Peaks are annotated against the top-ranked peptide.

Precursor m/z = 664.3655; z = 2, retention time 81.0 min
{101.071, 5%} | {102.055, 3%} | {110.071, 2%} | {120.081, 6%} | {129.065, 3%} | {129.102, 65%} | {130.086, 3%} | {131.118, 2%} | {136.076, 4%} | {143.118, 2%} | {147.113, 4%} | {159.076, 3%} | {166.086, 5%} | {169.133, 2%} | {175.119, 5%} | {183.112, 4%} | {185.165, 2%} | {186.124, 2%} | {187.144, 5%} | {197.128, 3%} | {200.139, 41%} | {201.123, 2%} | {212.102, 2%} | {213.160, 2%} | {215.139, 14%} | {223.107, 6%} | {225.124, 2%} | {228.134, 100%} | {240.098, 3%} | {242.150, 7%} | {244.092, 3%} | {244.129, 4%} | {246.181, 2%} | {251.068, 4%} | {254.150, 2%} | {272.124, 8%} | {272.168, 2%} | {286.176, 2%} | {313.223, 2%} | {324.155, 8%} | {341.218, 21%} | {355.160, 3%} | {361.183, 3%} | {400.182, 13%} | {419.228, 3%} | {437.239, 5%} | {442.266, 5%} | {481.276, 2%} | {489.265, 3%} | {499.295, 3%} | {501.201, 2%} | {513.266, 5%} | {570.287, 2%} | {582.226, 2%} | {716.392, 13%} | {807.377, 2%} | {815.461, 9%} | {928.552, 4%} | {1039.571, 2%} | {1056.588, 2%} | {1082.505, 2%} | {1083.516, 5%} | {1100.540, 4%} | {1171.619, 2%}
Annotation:
147.113: y1 +K
246.181: y2 +V
489.265: y5 +GGE
716.392: y8 +GGL
815.461: y9 +V
928.552: y10 +L
1171.619: y12 +DQ
272.124: b2 +(cam)-VD
400.182: b3 +Q
513.266: b4 +L
130.086: y1-17
1039.571: y11-17
129.102: a1
244.129: a2
228.134: internal-GGL
244.092: internal-GGE
341.218: internal-QLV
101.071: imm. Q
102.055: imm. E
Sequence: (cam)-VDQLVGGLGGEVK, 90%
Modifications: carbamidomethylation on the N-terminus | Theoretical neutral mass: 1326.7143 Da | Explained intensity: 58% | Bonds covered: 8 of 12 | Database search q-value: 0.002 | Organism: Chlorella vulgaris | Neutral mass: 1326.716 Da

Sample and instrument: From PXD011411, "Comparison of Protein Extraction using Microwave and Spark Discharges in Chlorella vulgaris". Source species: Chlorella vulgaris. Proteolysis was carried out with trypsin. Which instrument and fragmentation? Q Exactive and HCD.